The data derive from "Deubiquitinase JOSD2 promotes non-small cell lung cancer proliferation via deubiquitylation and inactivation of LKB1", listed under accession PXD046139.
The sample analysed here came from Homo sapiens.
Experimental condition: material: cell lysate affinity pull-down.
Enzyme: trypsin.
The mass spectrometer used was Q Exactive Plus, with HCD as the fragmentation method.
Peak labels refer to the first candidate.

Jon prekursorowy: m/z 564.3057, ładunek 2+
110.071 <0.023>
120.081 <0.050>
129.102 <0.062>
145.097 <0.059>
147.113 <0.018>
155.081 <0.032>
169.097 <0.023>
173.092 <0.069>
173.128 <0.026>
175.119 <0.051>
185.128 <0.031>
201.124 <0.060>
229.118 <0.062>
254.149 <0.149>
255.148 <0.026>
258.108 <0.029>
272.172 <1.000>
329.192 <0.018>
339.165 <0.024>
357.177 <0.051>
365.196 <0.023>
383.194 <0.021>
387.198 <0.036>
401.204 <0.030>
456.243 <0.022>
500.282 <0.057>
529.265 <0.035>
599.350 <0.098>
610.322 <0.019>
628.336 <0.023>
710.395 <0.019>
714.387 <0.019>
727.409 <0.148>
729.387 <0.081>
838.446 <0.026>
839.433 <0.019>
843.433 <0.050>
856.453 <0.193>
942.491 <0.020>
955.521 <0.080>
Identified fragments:
145.097 a2
155.081 b2-H2O
173.092 b2
173.128 internal-TV-CO
175.119 y1
201.124 internal-TV
229.118 internal-VE
254.149 b3-H2O
255.148 y2-NH3
258.108 internal-EQ
272.172 y2
339.165 internal-VEQ-H2O
357.177 internal-VEQ
383.194 b4-H2O
387.198 y3
401.204 b4
456.243 internal-VEQV
500.282 y4
529.265 b5
599.350 y5
610.322 b6-H2O
727.409 y6
839.433 y7-NH3
955.521 y8
Best hit: ATVEQVLDPR
Match confidence: firm
Alternative assignments: none found
Molecular formula: C48H82N14O17
Calculated monoisotopic mass: 1126.5982 Da
Matched intensity: 76%
Species: Homo sapiens